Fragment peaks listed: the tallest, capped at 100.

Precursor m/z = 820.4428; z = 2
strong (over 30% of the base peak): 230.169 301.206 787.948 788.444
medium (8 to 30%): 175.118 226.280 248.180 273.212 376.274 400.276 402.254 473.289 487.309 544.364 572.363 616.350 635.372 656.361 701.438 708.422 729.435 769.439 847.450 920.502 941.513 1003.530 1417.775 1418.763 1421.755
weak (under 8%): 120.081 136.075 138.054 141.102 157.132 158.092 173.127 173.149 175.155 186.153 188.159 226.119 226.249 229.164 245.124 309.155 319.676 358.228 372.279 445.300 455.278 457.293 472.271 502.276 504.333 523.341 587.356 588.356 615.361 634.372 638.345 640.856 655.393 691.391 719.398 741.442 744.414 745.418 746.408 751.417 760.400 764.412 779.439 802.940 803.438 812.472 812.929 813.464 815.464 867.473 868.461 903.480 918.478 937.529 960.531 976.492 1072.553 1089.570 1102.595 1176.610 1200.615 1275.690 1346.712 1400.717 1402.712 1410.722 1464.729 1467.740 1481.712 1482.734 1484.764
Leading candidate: [TMT6plex]-AVSEIM[Oxidation]EMQK[TMT6plex] [0.99]
Molecular formula: C64[13C]8H124N14[15N]2O22S2 | Precursor mass error: -1.0 ppm | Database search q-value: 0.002 | Neutral mass: 1638.871 Da | Order taken from the database: none
Peak assignments: whole tag at 230.169, prec-64^2 at 788.444, b1 at 301.206, y1 at 376.274, a1 at 273.212, b4 at 616.350, y5-64 at 847.450, b2 at 400.276, a5 at 701.438, b5 at 729.435, b3 at 487.309, b7-64 at 941.513, y3 at 635.372, a2 at 372.279, a4 at 588.356, y2 at 504.333, y6-64 at 960.531, y8-64 at 1176.610, y4 at 764.412, b6-64 at 812.472, b9-64 at 1200.615, y4-18 at 746.408, b8-64 at 1072.553

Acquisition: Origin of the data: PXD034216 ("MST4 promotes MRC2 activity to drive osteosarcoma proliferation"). The specimen is from Homo sapiens. Sample conditions: strain: SaOS-2; material: osteosarcoma cells; tmt mix: MST4 overexpression and empty vector control, three replicates each. The protease used was trypsin. Mass spectrometer: Orbitrap Fusion. Fragmentation method: HCD.